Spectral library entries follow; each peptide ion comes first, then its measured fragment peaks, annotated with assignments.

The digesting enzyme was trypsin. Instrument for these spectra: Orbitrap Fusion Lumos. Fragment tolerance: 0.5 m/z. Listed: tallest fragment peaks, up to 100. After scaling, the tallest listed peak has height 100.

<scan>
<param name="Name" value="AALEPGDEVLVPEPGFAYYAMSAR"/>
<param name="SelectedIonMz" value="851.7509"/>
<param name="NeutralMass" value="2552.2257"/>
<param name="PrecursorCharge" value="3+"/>
<m_z>1459.70 1233.60 617.52 932.45 861.39 1136.54 882.41 698.40 611.32 995.55 498.25 710.39 1094.59 535.35 1079.49 783.37 1362.72 682.43 730.65 399.14 227.10 302.17 583.31 740.49 1461.59 373.15 781.47 753.39 862.51 464.27 385.25 1558.78 470.37 199.15 381.10 599.37 837.45 256.21 654.32 270.13 536.33 712.38 762.19 981.58 699.42 1671.91 528.22 924.51 627.29 722.46 811.43 864.47 508.27 1216.68 834.96 274.27 1441.68 597.25 965.71 664.88 500.26 345.17 243.18 612.20 854.45 1080.40 593.39 937.56 155.12 839.46 765.47 967.41 510.12 681.68 480.13 725.29 1095.48 770.30 1066.49 636.63 563.30 569.34 808.62 1138.57 1345.75 952.65 640.31 357.35 866.45 581.33 963.58 1236.63 896.62 398.16 595.34 1023.72 948.76 977.41 452.20 1052.42</m_z>
<rel_int>100 98 47 40 37 27 25 21 21 19 18 18 17 15 13 11 9 9 8 8 8 8 7 7 6 6 6 6 5 5 5 5 5 4 4 4 4 4 4 4 4 4 4 4 4 4 3 3 3 3 3 3 3 3 3 3 3 3 3 3 3 3 3 3 3 3 3 3 3 2 2 2 2 2 2 2 2 2 2 2 2 2 2 2 2 2 2 2 2 2 2 2 2 2 2 2 2 2 2 2</rel_int>
<annotation>"y13" "y11" "y11²⁺" "y8" "y7" "y10" "b9" "y6" "" "b10" "b10²⁺" "" "b11" "y5" "y9" "b8" "y12" "" "y13²⁺" "" "" "" "" "" "" "" "" "" "y7 13C" "" "b4" "y14" "" "" "" "" "" "b3" "b7" "" "y5 13C" "" "" "" "y6 13C" "y15" "" "" "" "" "b16²⁺" "b9-H2O" "" "" "" "" "y13-H2O" "" "" "" "" "" "" "" "a9" "y9 13C" "" "" "" "" "" "" "" "" "" "" "b11 13C" "" "" "" "" "" "" "" "" "" "" "" "" "" "" "" "" "" "" "" "" "" "" ""</annotation>
</scan>
Estimated confidence: confident, 99%

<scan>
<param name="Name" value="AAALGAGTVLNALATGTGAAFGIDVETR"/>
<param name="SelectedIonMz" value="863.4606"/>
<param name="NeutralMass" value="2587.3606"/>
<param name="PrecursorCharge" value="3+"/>
<m_z>936.50 789.44 1007.59 1135.63 1394.73 1293.67 1078.64 1447.74 619.28 1010.54 504.34 1236.66 1376.73 1465.78 732.40 1275.71 214.24 455.29 694.41 992.54 1123.70 299.27 384.25 595.36 666.45 939.59 1560.87 797.51 1105.64 1194.70 868.43 684.45 427.31 276.24 779.58 746.98 327.22 505.49 512.33 1745.92 851.91 1109.79 468.67 1631.94 1578.94 825.62 639.61 342.21 597.65 712.38 648.83 613.36 562.32 405.25 1176.79 441.26 667.46 470.34 370.30 652.39 552.30 969.80 482.37 724.56 719.28 807.50 705.43 1021.49 737.50 356.30 624.44 1011.65 313.17 339.24 781.41 740.44 1049.13 1064.62 752.47 1053.65 919.50 880.64 1113.55 757.31 1026.00 676.46 538.39 459.28 811.47 981.62 990.65 823.51 964.65 1036.78 555.37 680.60 285.22 922.54 909.78 506.35</m_z>
<rel_int>100 100 73 71 45 45 35 35 32 28 27 27 27 25 20 17 15 15 14 14 12 12 11 11 10 10 10 10 10 9 9 9 9 9 9 8 8 8 8 8 8 8 8 8 7 7 7 7 7 7 7 7 7 7 7 7 6 6 6 6 6 6 6 6 5 5 5 5 5 5 5 5 5 5 5 5 5 5 5 5 5 5 5 5 4 4 4 4 4 4 4 4 4 4 4 4 4 4 4 4</rel_int>
<annotation>"y8" "y7" "y9" "y11" "y14" "y13" "y10" "" "y5" "b12" "y4" "y12" "y14-H2O" "y15" "y6" "y13-H2O" "b3" "b6" "b9-H2O" "b12-H2O" "b13" "a4" "b5" "b8-H2O" "" "b11" "y16-H2O" "a10" "b13-H2O" "b14" "" "a9" "a6" "y2" "" "b18-H2O²⁺" "b4" "y4 13C" "b7" "y18-H2O" "" "" "" "" "y16" "" "" "" "" "b9" "" "b8" "" "y3" "" "" "" "" "" "" "" "" "" "" "" "b10-H2O" "" "" "" "a5" "" "b12 13C" "" "" "" "" "" "" "" "" "y8-NH3" "" "" "" "" "" "" "" "" "" "" "" "" "" "" "" "" "b11-NH3" "" ""</annotation>
</scan>
Estimated confidence: confident, 99%

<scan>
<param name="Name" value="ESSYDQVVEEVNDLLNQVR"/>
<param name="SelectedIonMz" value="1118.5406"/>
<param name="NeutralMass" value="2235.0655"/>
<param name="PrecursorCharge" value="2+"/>
<m_z>1427.84 1328.78 1199.73 1526.88 971.63 1070.68 742.57 1769.92 1310.76 1654.95 516.43 791.43 629.50 564.33 1410.83 857.58 692.37 809.46 1637.86 1181.73 581.32 710.38 449.30 674.34 1391.82 773.41 402.37 407.27 764.44 1508.83 366.22 421.28 890.51 582.29 908.47 546.32 781.44 954.58 343.29 680.36 244.18 286.22 494.33 175.30 1409.80 599.38 662.38 593.34 575.34 1437.79 274.31 1752.94 746.38 431.28 1166.61 453.28 635.38 1037.59 763.49 1019.50 1311.75 536.33 1292.73 1053.68 439.33 518.27 657.36 682.32 774.41 675.41 563.30 499.40 279.23 385.27 476.34 647.37 665.38 728.40 472.30 1148.64 506.36 528.29 645.29 756.42 872.47 700.41 304.22 779.47 938.57 461.35 982.61 358.25 863.49 558.28 442.38 548.30 698.39 1635.94 251.19</m_z>
<rel_int>100 71 32 31 27 24 17 12 10 10 10 10 8 8 7 7 7 7 6 5 5 4 3 3 3 3 3 3 3 3 3 3 3 3 3 2 2 2 2 2 2 2 2 2 2 2 2 2 2 2 2 2 2 2 2 2 2 2 2 2 2 2 2 1 1 1 1 1 1 1 1 1 1 1 1 1 1 1 1 1 1 1 1 1 1 1 1 1 1 1 1 1 1 1 1 1 1 1 1</rel_int>
<annotation>"y12" "y11" "y10" "y13" "y8" "y9" "y6" "y15" "y11-H2O" "y14" "y4" "b7-H2O" "y5" "b5-H2O" "y12-NH3" "y7" "b6-H2O" "b7" "y14-NH3" "y10-H2O" "" "b6" "b4-H2O" "" "" "" "y3" "" "" "y13-H2O" "" "" "b8-H2O" "b5" "b8" "" "a7" "y8-NH3" "" "" "" "b3-H2O" "" "y1" "y12-H2O" "" "" "" "" "" "" "" "" "" "" "" "" "" "" "" "" "" "" "" "" "" "" "" "" "" "" "" "" "" "" "" "" "" "" "" "" "" "" "" "" "" "" "" "" "" "" "" "" "" "" "" "" "" ""</annotation>
</scan>
Estimated confidence: confident, 99%

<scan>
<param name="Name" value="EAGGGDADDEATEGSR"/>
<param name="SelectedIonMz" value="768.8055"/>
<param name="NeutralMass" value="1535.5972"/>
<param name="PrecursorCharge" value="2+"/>
<m_z>979.44 1050.52 864.38 1336.57 749.41 620.38 549.31 1165.49 1222.51 1279.61 469.20 319.24 448.28 731.35 540.37 961.48 651.38 603.04 287.13 669.41 354.26 297.08 623.68 663.47 668.68 665.76 680.86 645.17 698.42 654.41 707.03 709.43 642.31 846.42 614.46 610.91 600.89 659.56 650.18 717.16 1147.54 741.45 608.14 684.32 173.09 571.21 639.35 695.04 574.67 752.22 588.27 899.32 606.58 615.89 1032.39 585.06 558.09 713.37 183.14 358.15 473.15 677.88 578.46 788.41 637.46 604.34 951.36 597.32 647.33 451.33 671.37 531.29 881.43 593.89 619.39 886.71 629.86 635.75 269.11 760.14 212.21 690.41 582.24 516.32 844.37 662.27 570.04 535.49 988.36 611.93 591.86 201.14 705.01 743.16 326.29 584.04 969.17 525.95 230.11 932.51</m_z>
<rel_int>100 79 64 55 46 41 38 34 33 29 25 18 16 15 14 14 13 13 12 12 11 10 9 9 9 9 9 9 9 8 8 8 8 8 8 7 7 7 7 7 7 7 7 7 7 7 7 7 7 6 6 6 6 6 6 6 6 6 6 6 6 6 6 6 6 6 6 6 6 6 6 6 5 5 5 5 5 5 5 5 5 5 5 5 5 5 5 5 5 5 5 4 4 4 4 4 4 4 4 4</rel_int>
<annotation>"y9" "y10" "y8" "y14" "y7" "y6" "y5" "y11" "y12" "y13" "b6-H2O" "y3" "y4" "y7-H2O" "b7-H2O" "y9-H2O" "" "y12-H2O²⁺" "a4" "" "b5-H2O" "b4-H2O" "" "" "y14²⁺" "" "" "" "" "" "" "" "" "y8-H2O" "" "" "" "" "" "" "y11-H2O" "" "" "" "a2" "" "" "" "" "" "" "b10-H2O" "" "" "y10-H2O" "" "" "" "b2-H2O" "" "" "" "" "b9" "" "" "" "" "" "" "" "y5-H2O" "" "" "" "" "" "" "" "" "" "" "" "" "" "" "" "" "b11" "" "" "b2" "" "" "" "" "" "" "a3" ""</annotation>
</scan>
Estimated confidence: confident, 99%